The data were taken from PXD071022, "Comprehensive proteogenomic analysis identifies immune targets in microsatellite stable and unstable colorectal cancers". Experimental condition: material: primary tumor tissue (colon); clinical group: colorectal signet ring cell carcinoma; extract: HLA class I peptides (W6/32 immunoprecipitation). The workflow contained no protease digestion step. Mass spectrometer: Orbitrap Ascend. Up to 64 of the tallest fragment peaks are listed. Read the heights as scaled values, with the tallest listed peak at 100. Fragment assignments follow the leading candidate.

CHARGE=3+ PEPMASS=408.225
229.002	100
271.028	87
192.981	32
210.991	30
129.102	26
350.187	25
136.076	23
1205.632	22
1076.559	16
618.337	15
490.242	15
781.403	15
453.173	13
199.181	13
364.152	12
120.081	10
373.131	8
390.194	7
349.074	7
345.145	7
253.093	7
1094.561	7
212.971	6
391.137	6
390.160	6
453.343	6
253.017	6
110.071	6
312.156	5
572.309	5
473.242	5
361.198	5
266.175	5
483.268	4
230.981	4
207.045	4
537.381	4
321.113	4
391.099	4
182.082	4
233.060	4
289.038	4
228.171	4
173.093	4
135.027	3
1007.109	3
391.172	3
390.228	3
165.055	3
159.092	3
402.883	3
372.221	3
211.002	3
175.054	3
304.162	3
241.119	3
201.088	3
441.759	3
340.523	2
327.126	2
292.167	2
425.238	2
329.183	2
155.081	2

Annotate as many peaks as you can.
361.198 y2, 490.242 y3, 618.337 y4, 781.403 y5, 483.268 y7++, 1094.561 y8, 329.183 b3, 1076.559 y8-H2O, 241.119 b2-NH3, 312.156 b3-NH3, 425.238 b4-NH3, 136.076 imm(Y), 159.092 imm(W)

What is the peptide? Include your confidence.
KEAIYKERW [99%]

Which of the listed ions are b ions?
b3.

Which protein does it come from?
ATP-dependent DNA/RNA helicase DHX36 (DHX36, Q9H2U1), residues 435 to 443.

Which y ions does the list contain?
y2, y3, y4, y5, y7 and y8.